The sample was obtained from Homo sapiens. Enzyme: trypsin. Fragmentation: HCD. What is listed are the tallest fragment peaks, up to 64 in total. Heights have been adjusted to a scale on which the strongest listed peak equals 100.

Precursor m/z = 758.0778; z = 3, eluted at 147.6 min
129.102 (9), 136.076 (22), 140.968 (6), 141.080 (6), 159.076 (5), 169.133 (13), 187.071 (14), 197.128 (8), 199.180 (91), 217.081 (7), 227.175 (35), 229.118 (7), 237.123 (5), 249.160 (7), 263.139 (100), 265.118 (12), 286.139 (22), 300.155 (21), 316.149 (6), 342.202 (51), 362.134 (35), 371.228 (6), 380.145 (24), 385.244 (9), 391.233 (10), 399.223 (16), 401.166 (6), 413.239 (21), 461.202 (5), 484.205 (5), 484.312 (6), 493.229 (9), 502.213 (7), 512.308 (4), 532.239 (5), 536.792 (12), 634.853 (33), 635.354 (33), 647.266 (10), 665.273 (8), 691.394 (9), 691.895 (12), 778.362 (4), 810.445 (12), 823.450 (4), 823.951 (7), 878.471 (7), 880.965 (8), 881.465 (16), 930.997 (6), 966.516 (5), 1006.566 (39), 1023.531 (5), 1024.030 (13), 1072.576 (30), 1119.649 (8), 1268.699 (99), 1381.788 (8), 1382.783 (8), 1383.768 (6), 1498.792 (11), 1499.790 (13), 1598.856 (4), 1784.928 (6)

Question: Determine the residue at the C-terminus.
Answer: Phenylalanine (F)

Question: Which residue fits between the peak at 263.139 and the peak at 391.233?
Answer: That is a gap of 128.094, so it matches lysine (K) (residue mass 128.095).

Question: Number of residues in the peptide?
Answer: It has 20 residues.

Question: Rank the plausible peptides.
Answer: LLDAVDTYIPVPARDLEKPF (99%)

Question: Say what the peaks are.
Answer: y2 +PF at 263.139, y3 +K at 391.233, y9 at 1072.576, y9++ at 536.792, y11 +PV at 1268.699, y11++ at 634.853, y12 +I at 1381.788, y12++ at 691.394, y14++ +TY at 823.450, y15++ +D at 880.965, y18++ +DAV at 1023.531, b2 +LL at 227.175, b3 +D at 342.202, b4 +A at 413.239, b5 +V at 512.308, a2 at 199.180, a4 at 385.244, a5 at 484.312, int(DA-CO) at 159.076, int(PV-CO) at 169.133, int(DA) at 187.071, int(PV) at 197.128, int(DT) at 217.081, int(LD) at 229.118, int(TY-CO) at 237.123, int(TY) at 265.118, int(DAV) at 286.139, int(LDA) at 300.155, int(VDT) at 316.149, int(DTY-H2O) at 362.134, int(LEK) at 371.228, int(DTY) at 380.145, int(LDAV) at 399.223, int(DAVD) at 401.166, int(DTYI) at 493.229, imm Y at 136.076, y11++ 13C at 635.354, y12++ 13C at 691.895, y14++ 13C at 823.951, y15++ 13C at 881.465, y12 13C at 1382.783

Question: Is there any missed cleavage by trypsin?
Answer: 1 missed: after R14.